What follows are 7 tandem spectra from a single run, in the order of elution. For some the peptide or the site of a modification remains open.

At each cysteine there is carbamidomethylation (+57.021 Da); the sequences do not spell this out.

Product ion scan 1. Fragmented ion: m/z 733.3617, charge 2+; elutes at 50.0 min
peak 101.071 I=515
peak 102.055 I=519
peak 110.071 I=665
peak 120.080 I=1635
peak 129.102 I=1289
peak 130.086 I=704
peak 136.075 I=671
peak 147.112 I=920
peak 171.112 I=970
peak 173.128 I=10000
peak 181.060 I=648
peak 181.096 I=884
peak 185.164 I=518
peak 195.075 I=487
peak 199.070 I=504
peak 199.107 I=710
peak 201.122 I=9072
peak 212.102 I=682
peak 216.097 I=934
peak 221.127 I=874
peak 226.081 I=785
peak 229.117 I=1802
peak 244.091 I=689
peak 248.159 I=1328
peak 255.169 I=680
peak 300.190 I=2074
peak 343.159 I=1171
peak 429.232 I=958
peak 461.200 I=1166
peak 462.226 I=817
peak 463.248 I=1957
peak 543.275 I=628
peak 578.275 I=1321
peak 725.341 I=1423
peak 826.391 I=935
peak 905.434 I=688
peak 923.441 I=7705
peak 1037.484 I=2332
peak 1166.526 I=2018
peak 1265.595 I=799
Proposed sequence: SLVENPTFDSQTK
Match confidence: almost certain
Alternatives: none in contention
Mods: none | Molecular formula: C63H100N16O24 | Precursor error: -0.5 ppm | Bond coverage: 10 of 12 | Measured neutral mass: 1464.709 Da | Stretches of unproven order: S1-L2, S10-Q11
Assigned peaks: imm(Q) = 101.07 | imm(E) = 102.06 | imm(F) = 120.08 | y1-H2O = 129.10 | y1-NH3 = 130.09 | y1 = 147.11 | internal PT-CO = 171.11 | a2 = 173.13 | internal PT-H2O = 181.10 | internal PT = 199.11 | b2 = 201.12 | internal NP = 212.10 | internal SQ = 216.10 | internal EN-H2O = 226.08 | internal VE = 229.12 | internal EN = 244.09 | y2 = 248.16 | b3 = 300.19 | internal VEN = 343.16 | b4 = 429.23 | internal PTFD = 461.20 | y8²⁺ = 462.23 | y4 = 463.25 | b5 = 543.28 | y5 = 578.28 | y6 = 725.34 | y7 = 826.39 | y8-H2O = 905.43 | y8 = 923.44 | y9 = 1037.48 | y10 = 1166.53 | y11 = 1265.60

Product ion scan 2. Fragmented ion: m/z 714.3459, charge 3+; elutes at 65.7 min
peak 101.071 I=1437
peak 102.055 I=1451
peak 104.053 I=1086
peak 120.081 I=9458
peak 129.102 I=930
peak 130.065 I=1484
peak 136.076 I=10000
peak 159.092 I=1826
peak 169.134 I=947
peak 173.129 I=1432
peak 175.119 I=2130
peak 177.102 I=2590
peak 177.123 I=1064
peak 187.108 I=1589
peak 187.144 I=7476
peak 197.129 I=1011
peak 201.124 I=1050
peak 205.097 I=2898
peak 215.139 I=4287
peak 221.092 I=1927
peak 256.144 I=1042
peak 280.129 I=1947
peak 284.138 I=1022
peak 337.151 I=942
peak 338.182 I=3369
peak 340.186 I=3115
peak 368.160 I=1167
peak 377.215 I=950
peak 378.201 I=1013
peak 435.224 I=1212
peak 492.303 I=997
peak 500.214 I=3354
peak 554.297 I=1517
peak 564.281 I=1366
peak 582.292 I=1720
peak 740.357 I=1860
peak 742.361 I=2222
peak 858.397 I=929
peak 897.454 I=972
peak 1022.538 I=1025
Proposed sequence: GGSGAIRPSNMEEISISDYR selected as M+2
Match confidence: about even
Alternatives: none in contention
Measured neutral mass: 2140.016 Da (M+2 peak)
Assigned peaks: imm(E) = 102.06 | imm(M) = 104.05 | imm(Y) = 136.08 | y1 = 175.12 | y2 = 338.18 | b8-NH3²⁺ = 340.19 | b7-NH3 = 582.29 | y6 = 740.36 | b10 = 897.45

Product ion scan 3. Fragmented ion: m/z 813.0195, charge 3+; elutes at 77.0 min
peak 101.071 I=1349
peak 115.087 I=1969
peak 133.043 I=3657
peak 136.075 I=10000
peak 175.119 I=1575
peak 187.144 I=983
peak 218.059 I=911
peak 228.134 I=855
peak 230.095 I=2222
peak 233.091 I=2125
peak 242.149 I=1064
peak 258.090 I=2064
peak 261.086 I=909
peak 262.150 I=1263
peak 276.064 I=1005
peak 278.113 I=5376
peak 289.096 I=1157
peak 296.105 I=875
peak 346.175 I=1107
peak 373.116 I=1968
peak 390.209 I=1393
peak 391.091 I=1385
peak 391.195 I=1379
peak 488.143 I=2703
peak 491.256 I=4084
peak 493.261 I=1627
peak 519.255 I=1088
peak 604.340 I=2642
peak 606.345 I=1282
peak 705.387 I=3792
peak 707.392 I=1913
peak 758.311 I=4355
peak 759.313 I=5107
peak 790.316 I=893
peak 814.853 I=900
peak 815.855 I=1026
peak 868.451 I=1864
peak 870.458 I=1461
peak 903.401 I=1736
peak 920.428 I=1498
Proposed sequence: YNLQAGCLPCDDCYTLTQSR selected as M+2
Match confidence: almost certain
Alternatives: none in contention
Mods: only the fixed ones | Molecular formula: C100H155N29O36S3 | Bond coverage: 12 of 19 | Protein: BMA-LAM-2, isoform d (bma-lam-2, A0A0J9XNX7) | Position in protein: 1043-1062 | Protein's organism: Brugia malayi | Measured neutral mass: 2436.037 Da (M+2 peak) | Stretches of unproven order: Y1-N2, A5-C7, P9-C13
Assigned peaks: imm(Q) = 101.07 | imm(C(cam)) = 133.04 | imm(Y) = 136.08 | y1 = 175.12 | internal GC = 218.06 | internal NL = 228.13 | internal PC-CO = 230.10 | internal LQ = 242.15 | internal PC = 258.09 | b2-NH3 = 261.09 | y2 = 262.15 | internal CD = 276.06 | b2 = 278.11 | internal AGC = 289.10 | internal PCD = 373.12 | y3 = 390.21 | internal CDD = 391.09 | b3 = 391.20 | internal PCDD = 488.14 | y4 = 491.26 | b4 = 519.26 | y5 = 604.34 | y6 = 705.39 | y12²⁺ = 758.31 | b7-NH3 = 790.32 | y13²⁺ = 814.85 | y7 = 868.45 | b8-NH3 = 903.40 | b8 = 920.43

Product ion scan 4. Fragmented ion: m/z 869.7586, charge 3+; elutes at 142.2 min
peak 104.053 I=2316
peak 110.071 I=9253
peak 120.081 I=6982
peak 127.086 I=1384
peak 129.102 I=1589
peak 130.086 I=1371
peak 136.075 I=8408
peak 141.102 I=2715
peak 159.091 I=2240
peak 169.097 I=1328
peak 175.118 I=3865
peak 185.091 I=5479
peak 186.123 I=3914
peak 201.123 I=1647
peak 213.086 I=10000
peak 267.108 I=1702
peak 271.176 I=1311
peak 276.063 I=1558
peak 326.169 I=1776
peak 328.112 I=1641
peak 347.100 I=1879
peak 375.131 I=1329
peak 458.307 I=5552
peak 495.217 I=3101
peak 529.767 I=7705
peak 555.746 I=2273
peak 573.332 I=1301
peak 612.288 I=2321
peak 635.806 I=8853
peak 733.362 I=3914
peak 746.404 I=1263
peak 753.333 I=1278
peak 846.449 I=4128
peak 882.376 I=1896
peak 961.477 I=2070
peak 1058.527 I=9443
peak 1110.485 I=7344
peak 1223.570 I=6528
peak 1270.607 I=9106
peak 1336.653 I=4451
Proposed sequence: GAMQDLHELDIIPDPDICDAVLR selected as M+1
Match confidence: almost certain
Alternatives: none in contention
Mods: only the fixed ones | Molecular formula: C111H180N30O38S2 | Bond coverage: 12 of 22 | Measured neutral mass: 2606.254 Da (M+1 peak) | Stretches of unproven order: G1-H7, L9-D10, P13-D14, A20-L22
Assigned peaks: imm(M) = 104.05 | imm(H) = 110.07 | y1 = 175.12 | internal PD-CO = 185.09 | internal PD = 213.09 | internal HE = 267.11 | y2-NH3 = 271.18 | internal CD = 276.06 | internal IPD = 326.17 | internal DPD = 328.11 | internal CDA = 347.10 | internal MQD = 375.13 | y4 = 458.31 | internal DLHE = 495.22 | y9²⁺ = 529.77 | b10²⁺ = 555.75 | y5 = 573.33 | b11²⁺ = 612.29 | y11²⁺ = 635.81 | y6 = 733.36 | b7 = 753.33 | y7 = 846.45 | b8 = 882.38 | y8 = 961.48 | y9 = 1058.53 | b10 = 1110.49 | b11 = 1223.57 | y11 = 1270.61 | b12 = 1336.65

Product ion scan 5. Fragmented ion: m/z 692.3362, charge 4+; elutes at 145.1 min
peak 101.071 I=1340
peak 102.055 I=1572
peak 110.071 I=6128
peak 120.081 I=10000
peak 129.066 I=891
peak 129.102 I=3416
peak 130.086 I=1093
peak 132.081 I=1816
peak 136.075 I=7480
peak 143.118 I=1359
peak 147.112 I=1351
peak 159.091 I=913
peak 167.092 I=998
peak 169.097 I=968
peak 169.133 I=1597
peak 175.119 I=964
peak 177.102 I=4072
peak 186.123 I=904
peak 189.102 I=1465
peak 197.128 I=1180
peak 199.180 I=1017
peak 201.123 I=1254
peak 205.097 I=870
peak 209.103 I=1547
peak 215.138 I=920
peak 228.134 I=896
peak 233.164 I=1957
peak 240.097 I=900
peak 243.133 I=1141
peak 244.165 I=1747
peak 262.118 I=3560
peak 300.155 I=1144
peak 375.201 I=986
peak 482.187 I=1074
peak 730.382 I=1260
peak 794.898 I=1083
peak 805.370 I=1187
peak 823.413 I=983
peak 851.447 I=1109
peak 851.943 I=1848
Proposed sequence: FIESDNVYNVEQFVDTLHAYHPK selected as M+1
Match confidence: about even
Alternatives: none in contention
Measured neutral mass: 2765.316 Da (M+1 peak)
Assigned peaks: imm(Q) = 101.07 | imm(E) = 102.06 | imm(H) = 110.07 | imm(F) = 120.08 | y1-H2O = 129.10 | y1-NH3 = 130.09 | imm(Y) = 136.08 | y1 = 147.11 | internal TL-H2O = 197.13 | internal HA = 209.10 | internal TL = 215.14 | a2 = 233.16 | internal IE = 243.13 | y2 = 244.17 | internal QFV = 375.20 | b7 = 805.37

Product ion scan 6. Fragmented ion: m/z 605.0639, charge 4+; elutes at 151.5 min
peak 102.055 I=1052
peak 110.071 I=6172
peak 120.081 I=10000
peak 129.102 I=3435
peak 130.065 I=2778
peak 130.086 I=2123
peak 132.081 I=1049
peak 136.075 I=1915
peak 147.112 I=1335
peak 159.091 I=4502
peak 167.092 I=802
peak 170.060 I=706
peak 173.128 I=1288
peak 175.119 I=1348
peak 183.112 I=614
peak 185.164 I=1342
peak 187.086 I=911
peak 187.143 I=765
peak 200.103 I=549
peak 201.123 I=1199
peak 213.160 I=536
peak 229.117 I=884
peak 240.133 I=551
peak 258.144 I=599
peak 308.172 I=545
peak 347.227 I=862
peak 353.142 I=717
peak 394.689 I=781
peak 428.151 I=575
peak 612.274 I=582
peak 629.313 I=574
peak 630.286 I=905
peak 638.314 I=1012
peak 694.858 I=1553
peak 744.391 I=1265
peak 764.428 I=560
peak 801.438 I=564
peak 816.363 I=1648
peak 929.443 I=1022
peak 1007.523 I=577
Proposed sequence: KEEGWWLVIGDHSSNALFSIK selected as M+1
Match confidence: highly likely
Alternatives: none in contention
Mods: none | Molecular formula: C112H166N28O32 | Bond coverage: 8 of 20 | Protein: U5 small nuclear ribonucleoprotein 200 kDa helicase (Bma-snrp-200, A0A0H5S2Y0) | Position in protein: 2078-2098 | Protein's organism: Brugia malayi | Measured neutral mass: 2416.226 Da (M+1 peak) | Stretches of unproven order: K1-E2, E3-W5, G10-F18, S19-I20
Assigned peaks: imm(E) = 102.06 | imm(H) = 110.07 | imm(F) = 120.08 | y1-H2O = 129.10 | y1-NH3 = 130.09 | y1 = 147.11 | imm(W) = 159.09 | internal SI-CO = 173.13 | internal SI-H2O = 183.11 | internal LV-CO = 185.16 | internal SI = 201.12 | internal LV = 213.16 | b2-H2O = 240.13 | b2 = 258.14 | y3 = 347.23 | b5-H2O = 612.27 | y12-H2O²⁺ = 629.31 | b5 = 630.29 | y12²⁺ = 638.31 | y13²⁺ = 694.86 | y14²⁺ = 744.39 | b6 = 816.36 | b7 = 929.44

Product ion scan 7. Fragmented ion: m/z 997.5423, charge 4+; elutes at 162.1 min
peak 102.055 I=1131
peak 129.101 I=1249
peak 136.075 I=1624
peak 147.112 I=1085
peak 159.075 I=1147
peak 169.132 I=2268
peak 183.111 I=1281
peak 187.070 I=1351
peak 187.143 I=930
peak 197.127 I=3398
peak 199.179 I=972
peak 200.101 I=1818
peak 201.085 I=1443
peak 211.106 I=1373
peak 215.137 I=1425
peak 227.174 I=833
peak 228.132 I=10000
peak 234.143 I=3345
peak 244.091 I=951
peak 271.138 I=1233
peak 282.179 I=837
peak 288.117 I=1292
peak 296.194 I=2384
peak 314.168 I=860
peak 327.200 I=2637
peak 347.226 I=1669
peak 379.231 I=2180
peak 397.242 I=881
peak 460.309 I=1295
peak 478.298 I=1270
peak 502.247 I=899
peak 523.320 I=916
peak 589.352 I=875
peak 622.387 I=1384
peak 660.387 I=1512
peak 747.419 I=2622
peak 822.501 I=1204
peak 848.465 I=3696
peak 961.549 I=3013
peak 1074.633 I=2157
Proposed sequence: INVPVVTVYATLGEEAIAQAIN[Deamidated]ETEATLLITSAELLSK selected as M+1
Match confidence: more likely than not
Alternatives: INVPVVTVYATLGEEAIAQ[Deamidated]AINETEATLLITSAELLSK selected as M+1 - less likely; INVPVVTVYATLGEEAIAQAINETEATLLITSAELLSK selected as M+2 - less likely
Measured neutral mass: 3986.140 Da (M+1 peak)
Assigned peaks for the leading candidate: imm(E) = 102.06 | y1-H2O = 129.10 | imm(Y) = 136.08 | y1 = 147.11 | internal SA = 159.08 | internal VP-CO = 169.13 | internal GE = 187.07 | internal TL-CO = 187.14 | internal VP = 197.13 | internal LL-CO = 199.18 | internal AQ = 200.10 | internal EA = 201.09 | b2-NH3 = 211.11 | internal TL = 215.14 | internal LL = 227.17 | b2 = 228.13 | y2 = 234.14 | internal AQA = 271.14 | internal SAE = 288.12 | internal VPV = 296.19 | internal EAI = 314.17 | b3 = 327.20 | y3 = 347.23 | internal PVVT = 397.24 | y4 = 460.31 | b5 = 523.32 | y5 = 589.35 | b6 = 622.39 | y6 = 660.39 | y7 = 747.42 | b8 = 822.50 | y8 = 848.47 | y9 = 961.55 | y10 = 1074.63

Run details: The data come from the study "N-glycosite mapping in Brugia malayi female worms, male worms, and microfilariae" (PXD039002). Species of origin: Brugia malayi. Conditions of this sample: material: microfilariae; time: microfilariae; treatment: PNGase F deglycosylation in 18O water; extract: total tryptic peptides (no enrichment). The digest was prepared with trypsin. Instrument and fragmentation method: Q Exactive, HCD.